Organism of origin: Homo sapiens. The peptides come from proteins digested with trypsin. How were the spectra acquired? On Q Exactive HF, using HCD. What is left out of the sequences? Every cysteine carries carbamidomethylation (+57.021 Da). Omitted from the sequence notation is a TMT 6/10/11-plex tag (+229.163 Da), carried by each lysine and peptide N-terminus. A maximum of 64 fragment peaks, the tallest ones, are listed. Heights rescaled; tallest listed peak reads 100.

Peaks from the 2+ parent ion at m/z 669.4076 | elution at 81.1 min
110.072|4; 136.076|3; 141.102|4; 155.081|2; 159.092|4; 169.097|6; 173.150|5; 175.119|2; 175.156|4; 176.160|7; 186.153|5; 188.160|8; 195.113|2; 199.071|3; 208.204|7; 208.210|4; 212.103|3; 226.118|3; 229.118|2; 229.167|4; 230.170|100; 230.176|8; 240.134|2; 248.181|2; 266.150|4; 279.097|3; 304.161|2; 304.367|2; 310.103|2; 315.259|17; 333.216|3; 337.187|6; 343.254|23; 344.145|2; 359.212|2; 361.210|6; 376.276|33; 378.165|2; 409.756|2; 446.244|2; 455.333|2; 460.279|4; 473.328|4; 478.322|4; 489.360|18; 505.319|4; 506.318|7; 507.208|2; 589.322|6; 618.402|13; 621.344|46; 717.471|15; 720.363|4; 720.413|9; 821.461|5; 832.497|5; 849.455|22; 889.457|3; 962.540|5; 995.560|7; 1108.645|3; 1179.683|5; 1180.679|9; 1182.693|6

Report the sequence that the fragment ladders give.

At charge 2+, a precursor m/z of 669.4076 gives a neutral mass of 1336.801 Da.

For the y series, read from the C-terminus and start from water plus a proton (19.018):
y1 376.276: +357.258 = K(+229.16)
y2 489.360: +113.084 = L/I
y3 618.402: +129.042 = E
y4 717.471: +99.069 = V
y5 832.497: +115.026 = D
y6 995.560: +163.063 = Y
From the final y ion to the whole peptide (MH+): 342.25 = L/I with the terminal +229.16

From a start of one proton (1.007), the b ions read from the N-terminal end:
b1 343.254: +342.247 = L/I with the terminal +229.16
b2 506.318: +163.064 = Y
b3 621.344: +115.026 = D
b4 720.413: +99.069 = V
b5 849.455: +129.042 = E
b6 962.540: +113.085 = L/I
Mass difference, last b ion to MH+ minus H2O: 357.26 = K(+229.16)

Match: LYDVEIK, calculated mass 1336.801 Da. The ladders do not distinguish L from I.

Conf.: secure
Fragment matches:
imm(Y) 136.076
internal-VE 229.118
cleaved tag 230.170
internal-YD 279.097
a_1+ 315.259
b_1+ 343.254
internal-DVE 344.145
y_1+ 376.276
internal-YDV 378.165
a_2+ 478.322
y_2+ 489.360
b_2+ 506.318
internal-YDVE 507.208
y_3+ 618.402
b_3+ 621.344
y_4+ 717.471
b_4+ 720.413
a_5+ 821.461
y_5+ 832.497
b_5+ 849.455
b_6+ 962.540
y_6+ 995.560